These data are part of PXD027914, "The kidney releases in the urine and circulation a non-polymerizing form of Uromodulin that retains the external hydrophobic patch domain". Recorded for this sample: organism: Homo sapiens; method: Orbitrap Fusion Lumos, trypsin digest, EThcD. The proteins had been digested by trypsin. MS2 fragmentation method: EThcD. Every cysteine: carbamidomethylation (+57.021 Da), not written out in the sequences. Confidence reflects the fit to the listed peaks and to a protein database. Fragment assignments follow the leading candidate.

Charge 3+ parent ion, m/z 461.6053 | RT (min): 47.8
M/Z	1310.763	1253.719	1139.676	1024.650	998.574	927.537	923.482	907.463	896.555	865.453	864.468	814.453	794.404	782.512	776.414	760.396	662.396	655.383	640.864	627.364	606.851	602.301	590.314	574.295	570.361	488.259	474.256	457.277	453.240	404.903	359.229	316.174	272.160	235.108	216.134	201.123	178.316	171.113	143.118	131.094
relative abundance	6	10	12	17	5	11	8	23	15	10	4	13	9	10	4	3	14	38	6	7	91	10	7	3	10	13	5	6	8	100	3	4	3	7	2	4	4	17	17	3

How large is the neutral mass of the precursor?
Multiplying (m/z − 1.00728) by 3 gives a neutral mass of 1381.794 Da.

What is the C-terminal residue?
Lysine (K)

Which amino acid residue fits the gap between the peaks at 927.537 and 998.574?
Difference 71.037, in line with alanine (A) (residue mass 71.037).

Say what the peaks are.
606.851  y11 2+
404.903  y11 3+
131.094  z1
488.259  z4
602.301  z5
814.453  z7
927.537  z8
998.574  z9
655.383  z12 2+
171.113  b2
457.277  c5
570.361  c6
782.512  c8
896.555  c9
1024.650  c10
1139.676  c11
1253.719  c12
627.364  c12 2+
1310.763  z12+H
143.118  a2

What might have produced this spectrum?
- GIPTALIVNKDNK - 99%